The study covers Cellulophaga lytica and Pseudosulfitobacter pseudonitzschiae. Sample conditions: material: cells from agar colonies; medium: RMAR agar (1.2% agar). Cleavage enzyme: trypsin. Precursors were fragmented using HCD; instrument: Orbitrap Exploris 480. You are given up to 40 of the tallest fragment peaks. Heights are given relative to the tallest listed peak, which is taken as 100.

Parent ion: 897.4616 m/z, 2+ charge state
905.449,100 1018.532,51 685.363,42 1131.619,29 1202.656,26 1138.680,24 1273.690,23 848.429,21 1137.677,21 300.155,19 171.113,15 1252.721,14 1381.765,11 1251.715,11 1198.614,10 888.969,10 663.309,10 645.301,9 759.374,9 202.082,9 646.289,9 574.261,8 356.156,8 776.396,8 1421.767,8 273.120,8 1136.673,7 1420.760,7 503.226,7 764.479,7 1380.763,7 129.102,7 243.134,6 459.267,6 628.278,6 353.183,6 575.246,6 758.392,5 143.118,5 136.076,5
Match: SNATFAALLGYPENVAR
Est. probability: 99%
Modified residues: none; Theoretical neutral mass: 1792.9108 Da; Precursor error: -1.2 ppm; Explained intensity: 71%; Bond coverage: 11 of 16; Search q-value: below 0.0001; From protein: histidine kinase (Celly_1239, F0RGN8); Species: Cellulophaga lytica; Observed mass: 1792.909 Da; Residues the ladder does not order: S1-N2, P12-E13, N14-R17
Matched peaks: y4 = 459.27, y6 = 685.36, y7 = 848.43, y8 = 905.45, y9 = 1018.53, y10 = 1131.62, y11 = 1202.66, y12 = 1273.69, y13 = 1420.76, b2 = 202.08, b3 = 273.12, b7 = 663.31, b8 = 776.40, b4-H2O = 356.16, b5-H2O = 503.23, b6-H2O = 574.26, b6-NH3 = 575.25, b7-H2O = 645.30, b7-NH3 = 646.29, b8-NH3 = 759.37, int(LG-CO) = 143.12, int(LG) = 171.11, imm. Y = 136.08, y13 isotope = 1421.77